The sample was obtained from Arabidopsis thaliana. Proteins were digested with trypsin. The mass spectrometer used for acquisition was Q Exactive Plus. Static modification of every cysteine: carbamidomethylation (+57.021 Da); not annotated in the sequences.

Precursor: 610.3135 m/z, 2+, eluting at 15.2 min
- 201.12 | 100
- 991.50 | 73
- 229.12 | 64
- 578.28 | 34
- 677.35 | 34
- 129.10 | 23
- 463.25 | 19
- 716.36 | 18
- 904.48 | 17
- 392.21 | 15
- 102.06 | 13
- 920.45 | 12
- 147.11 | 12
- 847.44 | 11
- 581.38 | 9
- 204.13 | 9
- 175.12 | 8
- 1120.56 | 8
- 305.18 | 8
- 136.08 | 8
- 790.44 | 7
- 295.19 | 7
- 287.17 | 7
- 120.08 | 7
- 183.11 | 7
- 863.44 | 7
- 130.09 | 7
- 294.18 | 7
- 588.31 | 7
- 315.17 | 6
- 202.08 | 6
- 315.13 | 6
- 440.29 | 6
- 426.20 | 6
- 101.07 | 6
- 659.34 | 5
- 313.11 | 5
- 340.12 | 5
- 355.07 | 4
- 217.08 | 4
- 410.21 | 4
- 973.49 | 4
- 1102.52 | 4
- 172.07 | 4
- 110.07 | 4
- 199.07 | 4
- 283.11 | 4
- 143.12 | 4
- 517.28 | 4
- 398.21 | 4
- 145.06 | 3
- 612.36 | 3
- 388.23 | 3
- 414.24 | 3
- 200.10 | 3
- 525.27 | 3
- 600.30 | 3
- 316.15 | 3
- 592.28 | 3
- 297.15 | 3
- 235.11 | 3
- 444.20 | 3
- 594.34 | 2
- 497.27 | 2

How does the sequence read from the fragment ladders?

The precursor, m/z 610.3135 with charge state 2+, has neutral mass 1218.612 Da.

y series (read from the C-terminus; start 19.018, water plus a proton):
y1 147.11: +128.09 = K
y2 204.13: +57.02 = G
y3 305.18: +101.05 = T
y4 392.21: +87.03 = S
y5 463.25: +71.04 = A
y6 578.28: +115.03 = D
y7 677.35: +99.07 = V
y8 790.44: +113.09 = L/I
y 904.48: +114.04 = maybe N, or G + G
y 991.50: +87.02 = S
y 1120.56: +129.06 = E
Delta mass, final y ion to intact peptide (MH+): 99.06 = V

b ladder from the N-terminus, baseline proton = 1.007:
b2 229.12: +228.11 = a gap consistent with D + L/I, or E + V, or M + P
b3 316.15: +87.03 = S

Putting the steps together: VES(114.04 Da)LVDASTGK. This is not a full sequence. Read L as L or I.

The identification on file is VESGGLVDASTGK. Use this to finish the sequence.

GG accounts for the 114.04 gap (calc. 114.043).
The peptide's calculated mass is 1218.609 Da.

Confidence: 0.99
Interpreted peaks:
E immonium	102.06
y1-H2O	129.10
y1-NH3	130.09
internal SG	145.06
y1	147.11
internal ES-H2O	199.07
a2	201.12
internal SGG	202.08
y2	204.13
internal ES	217.08
b2	229.12
y3-H2O	287.17
y3	305.18
internal SGGL	315.17
b3	316.15
y4	392.21
y5	463.25
b6-H2O	525.27
y6	578.28
y7-H2O	659.34
y7	677.35
y8	790.44
y9	847.44
y10	904.48
y11-H2O	973.49
y11	991.50
y12-H2O	1102.52
y12	1120.56